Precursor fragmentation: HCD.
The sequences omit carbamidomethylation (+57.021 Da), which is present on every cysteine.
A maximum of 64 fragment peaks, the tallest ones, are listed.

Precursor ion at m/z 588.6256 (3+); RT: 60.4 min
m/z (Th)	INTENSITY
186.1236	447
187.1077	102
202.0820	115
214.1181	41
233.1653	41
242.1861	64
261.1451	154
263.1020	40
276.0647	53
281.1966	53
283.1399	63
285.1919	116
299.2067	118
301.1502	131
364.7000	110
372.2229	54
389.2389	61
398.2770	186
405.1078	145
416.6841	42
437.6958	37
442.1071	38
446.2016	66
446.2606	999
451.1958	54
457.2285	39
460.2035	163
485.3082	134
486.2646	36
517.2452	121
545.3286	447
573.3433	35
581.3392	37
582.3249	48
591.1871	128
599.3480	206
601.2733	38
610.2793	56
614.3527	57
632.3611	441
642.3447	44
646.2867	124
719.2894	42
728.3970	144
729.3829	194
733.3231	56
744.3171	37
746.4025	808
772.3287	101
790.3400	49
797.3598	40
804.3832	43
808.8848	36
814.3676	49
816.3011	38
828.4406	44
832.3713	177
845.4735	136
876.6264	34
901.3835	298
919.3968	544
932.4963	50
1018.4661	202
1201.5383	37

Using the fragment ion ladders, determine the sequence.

The precursor appears at m/z 588.6256 with charge 3+; its neutral mass is 1762.855 Da.

The y series is read from the C-terminus and starts from water plus a proton (19.018):
y2 261.1451: +242.1273 = possibly E + L/I, or K + N (order not shown)
y3 389.2389: +128.0938 = K
y4 446.2606: +57.0217 = G
y5 545.3286: +99.0680 = V
y6 632.3611: +87.0325 = S
y7 746.4025: +114.0414 = N
y8 845.4735: +99.0710 = V
y9 932.4963: +87.0228 = S
From the last y ion up to MH+: 831.37 = a stretch that the mass alone does not identify

b series, read from the N-terminus, beginning at a proton (1.007):
b2 242.1861: +241.1788 = possibly K + L/I (order not shown)
b4 517.2452: +275.0591 = possibly C(+57.02) + D (order not shown)
b5 646.2867: +129.0415 = E
b6 832.3713: +186.0846 = W
b7 919.3968: +87.0255 = S
b8 1018.4661: +99.0693 = V

Putting the steps together: <gap 241.1788><gap 275.0591>EWSVNSVGK<gap 242.1273>. This is not a full sequence.

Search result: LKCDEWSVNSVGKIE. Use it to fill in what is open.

The gap of 241.1788 is LK, calculated 241.179.
The gap of 275.0591 is C[Carbamidomethyl]D, calculated 275.058.
The gap of 242.1273 is IE, calculated 242.127.
Its calculated mass is 1762.856 Da, and the precursor gives 1762.855.

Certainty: 99%
Peak labels: [(186.1236, "int GK"), (187.1077, "int SV"), (202.0820, "int NS"), (214.1181, "int VN"), (242.1861, "b2"), (261.1451, "y2"), (276.0647, "int CD"), (283.1399, "int SVN-H2O"), (285.1919, "int VGK"), (299.2067, "int GKI"), (301.1502, "int SVN"), (364.7000, "y7-H2O++"), (372.2229, "int SVGK"), (389.2389, "y3"), (398.2770, "int VGKI"), (405.1078, "int CDE"), (416.6841, "b6++"), (446.2606, "y4"), (451.1958, "b7-H2O++"), (460.2035, "b7++"), (517.2452, "b4"), (545.3286, "y5"), (591.1871, "int CDEW"), (601.2733, "b10-H2O++"), (610.2793, "b10++"), (614.3527, "y6-H2O"), (632.3611, "y6"), (646.2867, "b5"), (728.3970, "y7-H2O"), (729.3829, "y7-NH3"), (746.4025, "y7"), (828.4406, "y8-NH3"), (832.3713, "b6"), (845.4735, "y8"), (901.3835, "b7-H2O"), (919.3968, "b7"), (932.4963, "y9"), (1018.4661, "b8"), (1201.5383, "b10-H2O")]